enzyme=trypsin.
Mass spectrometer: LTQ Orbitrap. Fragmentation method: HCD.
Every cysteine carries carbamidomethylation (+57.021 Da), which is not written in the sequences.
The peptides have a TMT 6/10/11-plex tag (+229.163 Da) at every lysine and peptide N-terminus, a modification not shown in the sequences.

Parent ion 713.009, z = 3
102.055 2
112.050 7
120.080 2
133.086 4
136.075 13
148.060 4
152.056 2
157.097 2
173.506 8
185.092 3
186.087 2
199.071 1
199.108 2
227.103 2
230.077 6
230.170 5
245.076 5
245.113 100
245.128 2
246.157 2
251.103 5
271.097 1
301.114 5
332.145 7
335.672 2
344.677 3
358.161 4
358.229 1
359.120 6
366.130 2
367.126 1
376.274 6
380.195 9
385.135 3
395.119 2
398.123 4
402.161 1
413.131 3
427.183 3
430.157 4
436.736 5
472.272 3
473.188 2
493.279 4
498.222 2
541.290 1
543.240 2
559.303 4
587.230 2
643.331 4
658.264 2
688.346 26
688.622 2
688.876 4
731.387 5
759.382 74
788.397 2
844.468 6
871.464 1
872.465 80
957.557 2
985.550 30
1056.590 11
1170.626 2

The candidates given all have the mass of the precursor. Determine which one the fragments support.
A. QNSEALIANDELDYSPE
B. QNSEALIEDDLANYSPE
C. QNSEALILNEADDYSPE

A; QNSEALIANDELDYSPE. b and y ions matched in the spectrum: 12 for A, 10 for B and 10 for C.

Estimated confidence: 99%
Peak assignments:
- Imm-E, 102.055
- Imm-Y, 136.075
- y1, 148.060
- int. SP-CO, 157.097
- int. SP, 185.092
- int. AN, 186.087
- y2-H2O, 227.103
- int. ND, 230.077
- cleaved tag, 230.170
- int. DE, 245.076
- y2, 245.113
- int. YS, 251.103
- int. AND, 301.114
- y3, 332.145
- int. DEL, 358.161
- b1, 358.229
- int. NDE, 359.120
- int. DYS, 366.130
- int. NSEA, 402.161
- int. ANDE, 430.157
- b2, 472.272
- int. DELD, 473.188
- b3-H2O, 541.290
- b3, 559.303
- b4, 688.346
- a5, 731.387
- b5, 759.382
- a6, 844.468
- b6, 872.465
- a7, 957.557
- b7, 985.550
- b8, 1056.590
- b9, 1170.626